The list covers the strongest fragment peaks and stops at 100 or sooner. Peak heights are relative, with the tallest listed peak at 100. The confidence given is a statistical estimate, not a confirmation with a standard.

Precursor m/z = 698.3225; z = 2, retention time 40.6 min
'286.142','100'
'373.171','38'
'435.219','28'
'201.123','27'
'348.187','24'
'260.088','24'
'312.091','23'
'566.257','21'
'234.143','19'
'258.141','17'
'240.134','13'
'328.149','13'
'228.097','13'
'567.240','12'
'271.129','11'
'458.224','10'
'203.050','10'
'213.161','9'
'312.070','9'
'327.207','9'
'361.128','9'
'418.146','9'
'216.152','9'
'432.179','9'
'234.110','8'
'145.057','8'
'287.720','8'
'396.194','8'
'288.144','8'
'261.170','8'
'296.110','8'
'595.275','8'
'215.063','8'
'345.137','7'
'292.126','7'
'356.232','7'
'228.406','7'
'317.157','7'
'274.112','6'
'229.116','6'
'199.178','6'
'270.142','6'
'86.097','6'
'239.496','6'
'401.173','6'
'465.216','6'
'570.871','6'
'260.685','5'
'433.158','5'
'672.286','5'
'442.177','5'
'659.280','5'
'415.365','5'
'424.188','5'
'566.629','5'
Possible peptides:
#1 GDLSSADAIMSNSK [70%]
Measured neutral mass: 1394.630 Da
Ion assignments:
86.097 → immonium L/I
234.143 → y(2)
258.141 → a(3)
286.142 → b(3)
345.137 → internal-SADA
348.187 → y(3)
373.171 → b(4)
435.219 → y(4)
566.257 → y(5)

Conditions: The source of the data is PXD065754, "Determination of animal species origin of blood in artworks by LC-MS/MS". Recorded for this sample: extract: tryptic peptide digest. Proteins were subjected to digestion with trypsin. Spectrometer: timsTOF HT.